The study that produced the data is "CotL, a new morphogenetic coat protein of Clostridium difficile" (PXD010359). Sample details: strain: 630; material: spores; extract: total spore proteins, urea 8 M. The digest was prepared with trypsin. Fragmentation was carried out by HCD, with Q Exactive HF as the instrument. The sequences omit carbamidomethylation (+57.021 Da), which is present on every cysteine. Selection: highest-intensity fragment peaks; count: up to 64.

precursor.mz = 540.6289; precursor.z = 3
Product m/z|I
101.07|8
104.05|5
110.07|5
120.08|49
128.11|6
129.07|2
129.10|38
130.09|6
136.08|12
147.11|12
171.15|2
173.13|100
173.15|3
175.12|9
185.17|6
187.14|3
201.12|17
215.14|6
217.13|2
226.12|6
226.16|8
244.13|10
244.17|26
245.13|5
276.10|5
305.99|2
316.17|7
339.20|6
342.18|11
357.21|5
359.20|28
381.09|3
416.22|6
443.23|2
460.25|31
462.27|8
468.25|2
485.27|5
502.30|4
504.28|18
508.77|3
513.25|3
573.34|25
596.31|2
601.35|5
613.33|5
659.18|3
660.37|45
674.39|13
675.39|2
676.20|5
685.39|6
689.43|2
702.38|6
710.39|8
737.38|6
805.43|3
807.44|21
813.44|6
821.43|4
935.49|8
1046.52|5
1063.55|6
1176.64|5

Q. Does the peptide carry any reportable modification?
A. None to report.

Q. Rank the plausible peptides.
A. SIDKLQQFSITPSR
Match confidence: confident

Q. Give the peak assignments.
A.
m/z 101.07: Q immonium
m/z 120.08: F immonium
m/z 173.13: a2
m/z 175.12: y1
m/z 187.14: int IT-CO
m/z 201.12: b2
m/z 215.14: int IT
m/z 244.13: int DK
m/z 342.18: y3-NH3
m/z 357.21: int IDK
m/z 359.20: y3
m/z 443.23: y4-NH3
m/z 460.25: y4
m/z 468.25: y8(2+)
m/z 485.27: int DKLQ
m/z 573.34: y5
m/z 660.37: y6
m/z 685.39: b6
m/z 710.39: y12(2+)
m/z 807.44: y7
m/z 813.44: b7
m/z 935.49: y8
m/z 1046.52: y9-NH3
m/z 1063.55: y9
m/z 1176.64: y10

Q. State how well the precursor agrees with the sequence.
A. We calculate m/z 540.6299, so the error is -1.8 ppm.

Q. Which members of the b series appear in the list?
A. b2, b6 and b7.

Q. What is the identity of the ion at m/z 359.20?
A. m/z 359.20 is y3: the last 3 residues (PSR), charge 1+.